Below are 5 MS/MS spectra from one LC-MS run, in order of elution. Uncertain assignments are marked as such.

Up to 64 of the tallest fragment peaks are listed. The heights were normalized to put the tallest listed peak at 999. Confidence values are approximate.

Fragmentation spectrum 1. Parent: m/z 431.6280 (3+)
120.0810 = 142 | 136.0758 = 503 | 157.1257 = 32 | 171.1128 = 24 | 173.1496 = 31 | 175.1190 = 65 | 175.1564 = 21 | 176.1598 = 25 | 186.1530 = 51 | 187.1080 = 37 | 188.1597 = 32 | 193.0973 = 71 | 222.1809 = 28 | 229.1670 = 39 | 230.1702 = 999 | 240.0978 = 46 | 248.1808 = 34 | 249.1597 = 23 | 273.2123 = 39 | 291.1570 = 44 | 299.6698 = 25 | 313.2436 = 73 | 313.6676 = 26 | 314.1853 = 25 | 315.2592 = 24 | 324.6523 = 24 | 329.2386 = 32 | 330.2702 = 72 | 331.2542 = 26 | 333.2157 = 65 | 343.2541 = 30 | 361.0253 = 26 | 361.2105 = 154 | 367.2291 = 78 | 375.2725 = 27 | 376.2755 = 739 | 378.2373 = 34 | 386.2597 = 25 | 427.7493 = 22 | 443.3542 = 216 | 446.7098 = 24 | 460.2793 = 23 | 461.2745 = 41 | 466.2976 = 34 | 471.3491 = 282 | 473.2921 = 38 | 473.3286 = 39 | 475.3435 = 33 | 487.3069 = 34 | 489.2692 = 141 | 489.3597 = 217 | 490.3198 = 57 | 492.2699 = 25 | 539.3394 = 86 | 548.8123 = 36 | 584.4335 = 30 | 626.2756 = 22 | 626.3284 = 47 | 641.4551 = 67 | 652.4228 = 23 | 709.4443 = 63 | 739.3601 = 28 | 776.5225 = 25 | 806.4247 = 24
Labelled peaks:
230.1702	cleaved tag
376.2755	y1
136.0758	Imm-Y
471.3491	b2
489.3597	y2
443.3542	a2
330.2702	a1
641.4551	b4
709.4443	y4
584.4335	b3
171.1128	int LG
652.4228	y3
Rank 1: K(tmt)ILGYIK(tmt)
Estimated confidence: 70%
Close rivals: none close

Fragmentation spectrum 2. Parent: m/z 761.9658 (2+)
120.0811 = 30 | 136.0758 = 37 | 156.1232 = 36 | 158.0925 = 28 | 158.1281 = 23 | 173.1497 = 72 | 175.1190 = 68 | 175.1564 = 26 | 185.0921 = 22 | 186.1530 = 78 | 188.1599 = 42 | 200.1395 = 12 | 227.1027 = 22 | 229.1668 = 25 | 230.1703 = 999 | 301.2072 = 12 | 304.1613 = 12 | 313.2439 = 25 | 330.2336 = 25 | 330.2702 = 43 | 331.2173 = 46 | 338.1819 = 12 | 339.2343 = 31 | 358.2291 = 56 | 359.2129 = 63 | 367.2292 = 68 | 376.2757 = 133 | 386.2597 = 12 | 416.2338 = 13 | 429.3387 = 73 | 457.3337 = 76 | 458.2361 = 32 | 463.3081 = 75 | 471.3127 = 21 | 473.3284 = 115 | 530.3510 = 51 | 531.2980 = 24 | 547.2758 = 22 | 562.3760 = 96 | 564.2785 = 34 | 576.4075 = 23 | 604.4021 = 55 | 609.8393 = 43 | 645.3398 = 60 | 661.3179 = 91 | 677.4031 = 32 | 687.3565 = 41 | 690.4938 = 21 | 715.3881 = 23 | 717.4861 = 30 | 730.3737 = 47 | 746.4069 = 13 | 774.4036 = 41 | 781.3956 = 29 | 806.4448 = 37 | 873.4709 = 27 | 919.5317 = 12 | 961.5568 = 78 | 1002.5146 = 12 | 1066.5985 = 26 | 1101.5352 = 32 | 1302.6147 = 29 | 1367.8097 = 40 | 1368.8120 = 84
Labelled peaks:
230.1703	cleaved tag
376.2757	y1
562.3760	y3
961.5568	b6
457.3337	b2
463.3081	y2
429.3387	a2
604.4021	b3
330.2702	a1
806.4448	y5
677.4031	y4
717.4861	b4
120.0811	Imm-F
1066.5985	y7
576.4075	a3
919.5317	y6
Rank 1: K(tmt)VFIEDVSK(tmt)
Estimated confidence: 95%
Close rivals: none close
Modified residues: a TMT 6/10/11-plex tag on K1 and a TMT 6/10/11-plex tag on K9 | Molecular formula: C65[13C]8H121N13[15N]2O19 | Precursor mass error: -0.1 ppm | Cleavages seen: 7 of 8 | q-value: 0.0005 | Stretches of unproven order: K1-V2

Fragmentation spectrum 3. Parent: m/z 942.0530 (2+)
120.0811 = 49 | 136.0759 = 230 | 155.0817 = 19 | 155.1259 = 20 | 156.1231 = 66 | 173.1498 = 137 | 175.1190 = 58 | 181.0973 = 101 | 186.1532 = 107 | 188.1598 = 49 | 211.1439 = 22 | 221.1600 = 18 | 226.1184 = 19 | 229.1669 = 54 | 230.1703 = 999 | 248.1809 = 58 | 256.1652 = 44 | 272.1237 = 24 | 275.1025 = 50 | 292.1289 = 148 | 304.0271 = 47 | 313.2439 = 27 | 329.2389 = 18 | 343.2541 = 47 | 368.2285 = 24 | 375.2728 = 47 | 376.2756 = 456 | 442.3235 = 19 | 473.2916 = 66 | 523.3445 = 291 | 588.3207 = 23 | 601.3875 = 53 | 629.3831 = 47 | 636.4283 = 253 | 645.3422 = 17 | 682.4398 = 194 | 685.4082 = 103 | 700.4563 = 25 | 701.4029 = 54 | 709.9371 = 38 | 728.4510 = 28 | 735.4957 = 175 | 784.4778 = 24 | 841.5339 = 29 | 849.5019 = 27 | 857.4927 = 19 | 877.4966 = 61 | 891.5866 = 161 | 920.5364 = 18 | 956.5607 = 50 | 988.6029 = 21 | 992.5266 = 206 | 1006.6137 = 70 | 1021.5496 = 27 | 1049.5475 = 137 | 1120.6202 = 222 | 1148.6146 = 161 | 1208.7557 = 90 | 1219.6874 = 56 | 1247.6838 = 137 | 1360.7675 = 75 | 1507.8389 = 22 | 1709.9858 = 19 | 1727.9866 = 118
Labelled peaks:
230.1703	cleaved tag
376.2756	y1
523.3445	y2
636.4283	y3
136.0759	Imm-Y
1120.6202	a8
992.5266	b6
682.4398	y8^2
735.4957	y4
1148.6146	b8
891.5866	y6
292.1289	b2
1049.5475	b7
1247.6838	b9
1360.7675	b10
1006.6137	y7
473.2916	int DK(tmt)
877.4966	b5
1219.6874	a9
701.4029	int LDK(tmt)D
275.1025	b2-17
120.0811	Imm-F
629.3831	int K(tmt)DGV
256.1652	int GVV
849.5019	a5
1021.5496	a7
272.1237	int DGV
588.3207	int DK(tmt)D
1507.8389	b11
988.6029	y7-18
645.3422	int DK(tmt)DG
Rank 1: YQLDK(tmt)DGVVLFK(tmt)
Estimated confidence: 99%
Close rivals: none close
Modified residues: a TMT 6/10/11-plex tag on K5 and a TMT 6/10/11-plex tag on K12 | Molecular formula: C83[13C]8H145N17[15N]2O23 | Precursor mass error: -2.9 ppm | Cleavages seen: 9 of 11 | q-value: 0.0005 | Stretches of unproven order: Y1-Q2, L3-D4

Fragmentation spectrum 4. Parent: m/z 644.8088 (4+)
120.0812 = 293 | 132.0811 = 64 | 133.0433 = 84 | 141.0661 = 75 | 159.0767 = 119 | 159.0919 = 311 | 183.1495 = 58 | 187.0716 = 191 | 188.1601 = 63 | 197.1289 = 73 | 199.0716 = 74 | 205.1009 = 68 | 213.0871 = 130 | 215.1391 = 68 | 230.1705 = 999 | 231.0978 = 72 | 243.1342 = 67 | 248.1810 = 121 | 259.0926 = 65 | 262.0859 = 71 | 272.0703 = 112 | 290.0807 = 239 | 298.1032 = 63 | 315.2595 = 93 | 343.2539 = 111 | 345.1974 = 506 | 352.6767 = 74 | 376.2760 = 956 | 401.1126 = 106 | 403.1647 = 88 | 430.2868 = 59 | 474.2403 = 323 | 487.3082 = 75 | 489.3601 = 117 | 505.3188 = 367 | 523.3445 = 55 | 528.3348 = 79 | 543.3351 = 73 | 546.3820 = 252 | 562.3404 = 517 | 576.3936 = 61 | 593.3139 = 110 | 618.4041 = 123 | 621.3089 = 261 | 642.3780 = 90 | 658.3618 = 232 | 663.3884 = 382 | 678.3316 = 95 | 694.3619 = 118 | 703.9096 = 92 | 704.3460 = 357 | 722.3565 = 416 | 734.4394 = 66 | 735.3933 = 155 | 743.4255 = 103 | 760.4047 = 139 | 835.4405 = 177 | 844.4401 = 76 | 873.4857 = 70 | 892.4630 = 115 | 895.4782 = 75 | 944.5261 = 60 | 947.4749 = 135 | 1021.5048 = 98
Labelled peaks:
230.1705	cleaved tag
376.2760	y1
562.3404	y3
345.1974	b1
722.3565	b4
663.3884	y4
505.3188	y2
704.3460	b4-18
474.2403	b2
120.0812	Imm-F
621.3089	b3
290.0807	int EC(cam)
187.0716	int GE
835.4405	b5
213.0871	int ET-18
159.0767	int TG
694.3619	a4
892.4630	b6
272.0703	int EC(cam)-18
593.3139	a3
1021.5048	b7
403.1647	int C(cam)EL
133.0433	Imm-C(cam)
487.3082	y2-18
895.4782	y6
141.0661	int TG-18
197.1289	int TL-18
231.0978	int ET
262.0859	int EC(cam)-28
215.1391	int TL
243.1342	int EL
259.0926	int EE
Rank 1: (tmt)-N(deam)EFTLGEEC(cam)ELETMTGEK(tmt)
Estimated confidence: 99%
Close rivals: none close
Modified residues: a TMT 6/10/11-plex tag on the N-terminus, deamidation on N1, carbamidomethylation on C9 and a TMT 6/10/11-plex tag on K18 | Molecular formula: C103[13C]8H176N22[15N]2O41S2 | Precursor mass error: -0.6 ppm | Cleavages seen: 12 of 17 | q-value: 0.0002 | Stretches of unproven order: E8-E12, T13-M14

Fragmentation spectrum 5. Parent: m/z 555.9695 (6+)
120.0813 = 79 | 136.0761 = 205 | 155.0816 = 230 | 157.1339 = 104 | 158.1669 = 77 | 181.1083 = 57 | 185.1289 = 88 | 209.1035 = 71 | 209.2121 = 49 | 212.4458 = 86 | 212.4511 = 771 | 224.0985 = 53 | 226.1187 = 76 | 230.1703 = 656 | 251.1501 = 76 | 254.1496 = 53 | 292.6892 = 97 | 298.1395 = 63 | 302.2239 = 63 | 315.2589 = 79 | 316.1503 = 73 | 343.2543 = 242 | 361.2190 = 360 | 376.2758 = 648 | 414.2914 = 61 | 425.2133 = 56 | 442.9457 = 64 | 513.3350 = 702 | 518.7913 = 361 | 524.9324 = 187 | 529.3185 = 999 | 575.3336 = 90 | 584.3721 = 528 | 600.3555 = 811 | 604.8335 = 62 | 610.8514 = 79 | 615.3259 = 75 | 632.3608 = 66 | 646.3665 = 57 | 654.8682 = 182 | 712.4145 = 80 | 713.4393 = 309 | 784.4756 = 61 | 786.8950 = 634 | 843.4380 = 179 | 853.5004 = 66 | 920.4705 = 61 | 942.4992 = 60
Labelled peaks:
529.3185	b3
600.3555	b4
513.3350	y2
230.1703	cleaved tag
376.2758	y1
786.8950	b14^2
584.3721	y3
518.7913	y7^2
361.2190	y4^2
713.4393	b5
343.2543	b1
155.0816	int PG
843.4380	b15^2
157.1339	int AL-28
292.6892	y3^2
575.3336	y8^2
185.1289	int AL
315.2589	a1
610.8514	y9^2
226.1187	int PGA
251.1501	int HL
316.1503	int LSD
209.1035	int HA
853.5004	b7-18
298.1395	int LSD-18
784.4756	b6
414.2914	b2
920.4705	b17^2
181.1083	int HA-28
Rank 1: (tmt)-IADALASAAGHLDDLPGALSALSDLHAHK(tmt) + a sodium ion in place of a proton (+21.982 Da) (site open)
Estimated confidence: 90%
Close rivals: none close

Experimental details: The origin of the sample is Mus musculus. Mice were colonized from birth with the minimal microbiota Oligo-MM with or without Extibacter muris and fed a low-fat or high-fat diet for eight weeks. Liver proteomes were measured by TMT-labelled untargeted proteomics to assess the effect of E. muris colonization. Recorded for this sample: material: liver. Protein digestion was performed with trypsin. Instrument for these spectra: Q Exactive HF.